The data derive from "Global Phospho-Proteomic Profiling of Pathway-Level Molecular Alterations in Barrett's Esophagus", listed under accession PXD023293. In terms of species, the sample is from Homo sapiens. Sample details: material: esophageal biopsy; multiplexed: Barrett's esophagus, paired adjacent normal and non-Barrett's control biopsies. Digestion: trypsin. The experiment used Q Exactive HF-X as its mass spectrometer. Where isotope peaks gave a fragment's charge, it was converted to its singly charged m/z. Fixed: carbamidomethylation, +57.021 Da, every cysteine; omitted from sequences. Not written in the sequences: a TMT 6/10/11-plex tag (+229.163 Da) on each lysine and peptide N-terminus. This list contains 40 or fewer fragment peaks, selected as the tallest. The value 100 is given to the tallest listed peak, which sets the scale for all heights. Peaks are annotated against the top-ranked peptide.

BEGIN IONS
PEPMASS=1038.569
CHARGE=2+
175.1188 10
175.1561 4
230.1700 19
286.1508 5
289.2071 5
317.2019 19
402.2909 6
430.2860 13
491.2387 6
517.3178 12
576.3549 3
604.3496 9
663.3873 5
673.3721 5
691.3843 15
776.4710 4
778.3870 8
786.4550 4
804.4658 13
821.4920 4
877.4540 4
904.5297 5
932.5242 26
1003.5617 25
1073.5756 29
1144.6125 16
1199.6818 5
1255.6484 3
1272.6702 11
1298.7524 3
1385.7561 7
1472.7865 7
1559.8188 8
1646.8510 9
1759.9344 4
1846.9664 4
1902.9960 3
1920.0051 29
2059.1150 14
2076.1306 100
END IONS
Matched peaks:
175.1188  y1
230.1700  tag ion
286.1508  y2-NH3
289.2071  a1
317.2019  b1
402.2909  a2
430.2860  b2
491.2387  y4
517.3178  b3
576.3549  a4
604.3496  b4
663.3873  a5
673.3721  b5-H2O
691.3843  b5
776.4710  a6
778.3870  y7
786.4550  b6-H2O
804.4658  b6
877.4540  y8
904.5297  a7
932.5242  b7
1003.5617  b8
1073.5756  y10
1144.6125  y11
1199.6818  b10
1255.6484  y12-NH3
1272.6702  y12
1298.7524  b11
1472.7865  y14
1559.8188  y15
1646.8510  y16
1759.9344  y17
2076.1306  precursor
Top candidate: SLSSSLQAPVVSTVGMQR, 0.99
Calculated monoisotopic mass: 2075.1248 Da; Matched intensity: 87%; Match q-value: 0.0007; Protein's organism: Homo sapiens; Precursor neutral mass: 2075.123 Da